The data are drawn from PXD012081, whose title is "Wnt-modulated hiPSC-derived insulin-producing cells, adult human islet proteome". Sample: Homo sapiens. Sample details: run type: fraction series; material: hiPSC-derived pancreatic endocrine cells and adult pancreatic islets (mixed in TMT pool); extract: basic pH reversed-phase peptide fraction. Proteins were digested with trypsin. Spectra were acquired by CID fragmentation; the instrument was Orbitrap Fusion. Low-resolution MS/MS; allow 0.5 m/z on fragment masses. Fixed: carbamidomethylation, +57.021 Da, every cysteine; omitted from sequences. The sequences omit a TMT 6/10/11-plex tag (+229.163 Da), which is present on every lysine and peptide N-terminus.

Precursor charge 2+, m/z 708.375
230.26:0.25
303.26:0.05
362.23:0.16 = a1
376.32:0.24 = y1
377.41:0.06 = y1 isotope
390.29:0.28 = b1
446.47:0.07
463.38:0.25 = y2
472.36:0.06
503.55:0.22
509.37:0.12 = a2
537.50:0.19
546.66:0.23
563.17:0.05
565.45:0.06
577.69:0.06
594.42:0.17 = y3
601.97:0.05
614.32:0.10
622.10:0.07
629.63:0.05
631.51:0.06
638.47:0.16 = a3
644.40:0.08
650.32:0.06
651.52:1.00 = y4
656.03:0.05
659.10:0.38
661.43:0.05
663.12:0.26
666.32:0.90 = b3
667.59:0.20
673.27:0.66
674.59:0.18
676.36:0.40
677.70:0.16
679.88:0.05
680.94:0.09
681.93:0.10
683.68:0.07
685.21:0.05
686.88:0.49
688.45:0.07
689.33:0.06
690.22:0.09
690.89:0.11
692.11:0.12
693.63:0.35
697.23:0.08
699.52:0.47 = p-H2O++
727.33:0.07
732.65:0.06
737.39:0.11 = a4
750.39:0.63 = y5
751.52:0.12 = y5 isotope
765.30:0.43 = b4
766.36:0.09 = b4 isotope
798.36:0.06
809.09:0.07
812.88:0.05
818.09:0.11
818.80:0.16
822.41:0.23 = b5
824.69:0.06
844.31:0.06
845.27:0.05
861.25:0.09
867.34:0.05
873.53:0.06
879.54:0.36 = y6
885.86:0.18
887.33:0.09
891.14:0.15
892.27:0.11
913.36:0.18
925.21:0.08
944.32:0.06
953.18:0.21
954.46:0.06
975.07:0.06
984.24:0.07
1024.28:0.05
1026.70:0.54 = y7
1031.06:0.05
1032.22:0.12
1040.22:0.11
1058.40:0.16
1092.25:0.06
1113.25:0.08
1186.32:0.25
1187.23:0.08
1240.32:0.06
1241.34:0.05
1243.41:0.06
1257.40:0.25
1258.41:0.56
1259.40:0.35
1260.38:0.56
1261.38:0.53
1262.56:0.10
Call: CFEVGMSK
Estimated confidence: 99%
Next best: n/a
Modifications: only the fixed ones
Chemical formula: C56[13C]8H104N12[15N]2O17S2
Calculated mass: 1414.7354 Da
Matched intensity: 36%
Backbone bonds with an ion: 7 of 7